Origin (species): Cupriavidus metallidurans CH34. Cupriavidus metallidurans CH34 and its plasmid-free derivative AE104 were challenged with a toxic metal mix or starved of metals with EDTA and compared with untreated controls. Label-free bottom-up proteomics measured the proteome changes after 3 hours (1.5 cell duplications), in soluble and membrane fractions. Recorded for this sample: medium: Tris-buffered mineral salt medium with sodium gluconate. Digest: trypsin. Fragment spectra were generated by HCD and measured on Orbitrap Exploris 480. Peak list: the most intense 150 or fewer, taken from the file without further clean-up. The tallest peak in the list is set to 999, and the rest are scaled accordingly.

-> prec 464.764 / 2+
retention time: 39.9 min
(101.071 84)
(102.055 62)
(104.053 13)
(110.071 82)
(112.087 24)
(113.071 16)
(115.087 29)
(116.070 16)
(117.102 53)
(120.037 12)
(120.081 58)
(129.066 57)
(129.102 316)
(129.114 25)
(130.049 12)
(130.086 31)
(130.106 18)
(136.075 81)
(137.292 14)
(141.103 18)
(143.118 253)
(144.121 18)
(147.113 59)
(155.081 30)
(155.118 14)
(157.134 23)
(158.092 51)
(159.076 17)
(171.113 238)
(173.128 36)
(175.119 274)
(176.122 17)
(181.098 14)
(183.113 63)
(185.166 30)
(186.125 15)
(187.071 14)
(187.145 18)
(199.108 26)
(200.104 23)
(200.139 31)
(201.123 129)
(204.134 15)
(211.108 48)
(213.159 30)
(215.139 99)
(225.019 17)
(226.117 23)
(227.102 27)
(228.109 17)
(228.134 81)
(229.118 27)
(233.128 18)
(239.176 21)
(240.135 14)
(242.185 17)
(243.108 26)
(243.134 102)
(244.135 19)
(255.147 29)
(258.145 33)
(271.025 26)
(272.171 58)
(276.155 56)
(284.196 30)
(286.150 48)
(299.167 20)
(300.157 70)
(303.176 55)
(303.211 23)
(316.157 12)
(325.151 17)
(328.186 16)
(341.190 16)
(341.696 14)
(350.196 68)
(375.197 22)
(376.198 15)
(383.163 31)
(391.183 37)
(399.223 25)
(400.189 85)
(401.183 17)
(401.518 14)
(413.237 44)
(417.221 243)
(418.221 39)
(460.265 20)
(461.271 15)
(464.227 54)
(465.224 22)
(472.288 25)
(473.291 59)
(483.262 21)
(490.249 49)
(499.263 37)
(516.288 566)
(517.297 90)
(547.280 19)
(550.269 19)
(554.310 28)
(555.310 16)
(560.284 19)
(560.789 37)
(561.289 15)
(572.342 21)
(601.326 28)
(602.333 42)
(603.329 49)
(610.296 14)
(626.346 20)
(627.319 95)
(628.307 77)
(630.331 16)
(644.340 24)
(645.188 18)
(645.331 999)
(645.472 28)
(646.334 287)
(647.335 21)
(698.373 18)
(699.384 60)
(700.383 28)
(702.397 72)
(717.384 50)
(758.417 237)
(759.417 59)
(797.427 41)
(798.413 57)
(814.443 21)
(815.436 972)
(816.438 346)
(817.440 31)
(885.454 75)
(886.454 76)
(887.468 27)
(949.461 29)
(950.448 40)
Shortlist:
1) LGIEVNQR (0.99)
PTMs: none | Chemical formula: C39H69N13O13 | Monoisotopic mass: 927.5138 Da | Bond coverage: 7 of 7 | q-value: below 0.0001 | Protein's organism: Cupriavidus metallidurans | Measured neutral mass: 927.513 Da | Order not shown by the fragments: none
Fragment assignments: y(1) 175.119, y(2) 303.176, y(3) 417.221, y(4) 516.288, y(5) 645.331, y(6) 758.417, y(7) 815.436, b(2) 171.113, b(3) 284.196, b(4) 413.237, b(6) 626.346, y(1)-NH3 158.092, y(2)-NH3 286.150, y(3)-NH3 400.189, y(4)-NH3 499.263, y(5)-H2O 627.319, y(5)-NH3 628.307, y(7)-H2O 797.427, y(7)-NH3 798.413, a(2) 143.118, EV-CO internal 201.123, EV-H2O internal 211.108, IE-CO internal 215.139, EV internal 229.118, NQ internal 243.108, IE internal 243.134, GIE internal 300.157, GIEV internal 399.223, immonium Q 101.071, immonium E 102.055, immonium R-NH3 112.087, immonium R 129.114, a(2) 13C 144.121, y(1) 13C 176.122, IE internal 13C 244.135, y(3) 13C 418.221, y(4) 13C 517.297, y(5) 13C 646.334, y(5) 13C2 647.335, y(6) 13C 759.417, y(7) 13C 816.438, y(7) 13C2 817.440